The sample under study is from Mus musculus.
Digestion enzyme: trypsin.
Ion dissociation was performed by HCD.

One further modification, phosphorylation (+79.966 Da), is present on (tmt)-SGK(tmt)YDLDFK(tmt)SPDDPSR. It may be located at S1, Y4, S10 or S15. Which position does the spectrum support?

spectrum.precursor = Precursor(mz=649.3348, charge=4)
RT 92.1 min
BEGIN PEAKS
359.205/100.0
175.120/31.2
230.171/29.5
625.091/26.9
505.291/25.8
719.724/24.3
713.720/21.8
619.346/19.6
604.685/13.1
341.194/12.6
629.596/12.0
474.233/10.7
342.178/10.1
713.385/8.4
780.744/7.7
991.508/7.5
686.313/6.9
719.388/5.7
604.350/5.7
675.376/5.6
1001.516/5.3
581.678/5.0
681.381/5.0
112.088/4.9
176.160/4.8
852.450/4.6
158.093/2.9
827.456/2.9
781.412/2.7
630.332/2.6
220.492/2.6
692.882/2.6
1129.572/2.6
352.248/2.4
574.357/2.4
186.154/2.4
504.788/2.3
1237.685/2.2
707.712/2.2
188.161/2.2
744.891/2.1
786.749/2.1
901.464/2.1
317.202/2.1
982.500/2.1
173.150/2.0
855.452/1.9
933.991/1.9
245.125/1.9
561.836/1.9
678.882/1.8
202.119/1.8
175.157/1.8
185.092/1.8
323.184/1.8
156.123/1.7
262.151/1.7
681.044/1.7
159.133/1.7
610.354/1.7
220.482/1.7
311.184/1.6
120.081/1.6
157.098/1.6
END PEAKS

y3 at 359.205, y4 at 474.233 and y6 at 686.313 can be explained by S10 but not by S15. Evidence: b5++ at 505.291, b7++ at 619.346 and b8++ at 692.882. Fits S10. Does not fit Y4. b5++ at 505.291, b7++ at 619.346 and b8++ at 692.882: consistent with S10, not with S1. S10 is the site: (tmt)-SGK(tmt)YDLDFK(tmt)S(ph)PDDPSR.

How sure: 99%
Peak annotations: 175.120 (y1), 262.151 (y2), 359.205 (y3), 474.233 (y4), 686.313 (y6), 317.202 (b1), 505.291 (b5++), 561.836 (b6++), 1237.685 (b7), 619.346 (b7++), 692.882 (b8++), 158.093 (y1-NH3), 245.125 (y2-NH3), 341.194 (y3-H2O), 342.178 (y3-NH3), 630.332 (y9-H3PO4++), 157.098 (internal PS-CO), 185.092 (internal PS), 112.088 (imm(R-NH3)), 120.081 (imm(F)), 230.171 (tag ion)